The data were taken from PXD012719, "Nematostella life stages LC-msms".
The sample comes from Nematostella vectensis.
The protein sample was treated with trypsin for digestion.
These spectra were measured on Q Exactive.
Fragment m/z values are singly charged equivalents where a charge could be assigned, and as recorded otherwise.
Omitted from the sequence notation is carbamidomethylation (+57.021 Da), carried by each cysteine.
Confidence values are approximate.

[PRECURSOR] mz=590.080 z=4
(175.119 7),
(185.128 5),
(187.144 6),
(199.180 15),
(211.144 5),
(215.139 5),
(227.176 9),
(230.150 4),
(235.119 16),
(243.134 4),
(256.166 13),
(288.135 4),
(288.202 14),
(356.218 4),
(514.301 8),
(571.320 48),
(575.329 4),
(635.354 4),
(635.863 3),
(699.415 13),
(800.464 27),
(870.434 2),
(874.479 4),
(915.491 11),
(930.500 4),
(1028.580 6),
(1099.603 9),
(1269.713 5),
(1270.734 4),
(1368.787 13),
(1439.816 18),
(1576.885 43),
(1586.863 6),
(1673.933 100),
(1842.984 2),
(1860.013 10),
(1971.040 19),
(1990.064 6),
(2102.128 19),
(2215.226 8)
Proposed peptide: AALLEWPHAVGIALDTKGPEIR, probability 0.99
Explained intensity: 92%
Bond coverage: 17 of 21
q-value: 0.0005
Species: Nematostella vectensis
Neutral mass: 2356.291 Da
Fragment ions: 175.119 -> y1 | 185.128 -> internal AL | 199.180 -> internal LL-CO | 215.139 -> internal LE-CO | 227.176 -> internal LL | 230.150 -> internal TK | 235.119 -> internal PH | 243.134 -> internal LE | 256.166 -> b3 | 288.202 -> y2 | 356.218 -> internal LLE | 514.301 -> y4 | 571.320 -> y5 | 575.329 -> internal PHAVGI | 635.354 -> y12^2 | 699.415 -> y6 | 800.464 -> y7 | 915.491 -> y8 | 930.500 -> y17^2 | 1028.580 -> y9 | 1099.603 -> y10 | 1269.713 -> y12 | 1368.787 -> y13 | 1439.816 -> y14 | 1576.885 -> y15 | 1673.933 -> y16 | 1842.984 -> y17-NH3 | 1860.013 -> y17 | 1971.040 -> y18-H2O | 2102.128 -> y19 | 2215.226 -> y20